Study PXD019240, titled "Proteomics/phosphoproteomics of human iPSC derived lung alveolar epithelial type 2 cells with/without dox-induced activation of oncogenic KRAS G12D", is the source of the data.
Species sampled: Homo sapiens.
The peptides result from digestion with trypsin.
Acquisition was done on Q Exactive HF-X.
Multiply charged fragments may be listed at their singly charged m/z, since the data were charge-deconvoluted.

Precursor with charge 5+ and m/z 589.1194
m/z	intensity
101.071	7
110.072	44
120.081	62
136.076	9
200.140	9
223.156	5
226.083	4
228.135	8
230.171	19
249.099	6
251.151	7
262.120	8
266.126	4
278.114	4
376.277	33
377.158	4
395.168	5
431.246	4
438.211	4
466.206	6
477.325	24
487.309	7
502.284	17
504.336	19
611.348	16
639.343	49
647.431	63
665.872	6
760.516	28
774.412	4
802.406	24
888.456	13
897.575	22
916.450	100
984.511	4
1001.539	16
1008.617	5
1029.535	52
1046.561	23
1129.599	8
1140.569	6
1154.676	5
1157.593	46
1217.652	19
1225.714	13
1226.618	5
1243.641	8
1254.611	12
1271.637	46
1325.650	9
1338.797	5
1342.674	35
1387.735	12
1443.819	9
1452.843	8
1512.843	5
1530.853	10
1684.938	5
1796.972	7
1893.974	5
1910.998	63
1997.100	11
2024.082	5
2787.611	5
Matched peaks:
mz,ion
376.277,y1 +K(tmt)
477.325,y2 +T
647.431,y4 +GL
760.516,y5 +L
897.575,y6 +H
1154.676,y8 +EQ
1225.714,y9 +A
1338.797,y10 +L
1452.843,y11 +N
431.246,b2 +(tmt)-SN
502.284,b3 +A
639.343,b4 +H
802.406,b5 +Y
916.450,b6 +N
1029.535,b7 +L
1157.593,b8 +Q
1271.637,b9 +N
1342.674,b10 +A
1140.569,b8-NH3
1254.611,b9-NH3
1325.650,b10-NH3
611.348,a4
774.412,a5
888.456,a6
1001.539,a7
1129.599,a8
1243.641,a9
200.140,int(NL-CO)
223.156,int(HL-CO)
228.135,int(NL)
251.151,int(HL)
262.120,int(FN)
266.126,int(QH)
278.114,int(YN)
377.158,int(EQH-H2O)
395.168,int(EQH)
466.206,int(AEQH)
101.071,immonium Q
110.072,immonium H
120.081,immonium F
136.076,immonium Y
230.171,whole tag
Assignment: (tmt)-SNAHYNLQNAFNLAEQHLGLTK(tmt)
Conf.: 99%
Chemical formula: C125[13C]8H207N35[15N]2O38; Mass error: -0.2 ppm; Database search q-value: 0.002; Protein match: Spectrin beta chain, non-erythrocytic 1 (SPTBN1, Q01082); Taxon: Homo sapiens; Observed mass: 2940.561 Da; Stretches of unproven order: S1-N2, E15-Q16, G19-L20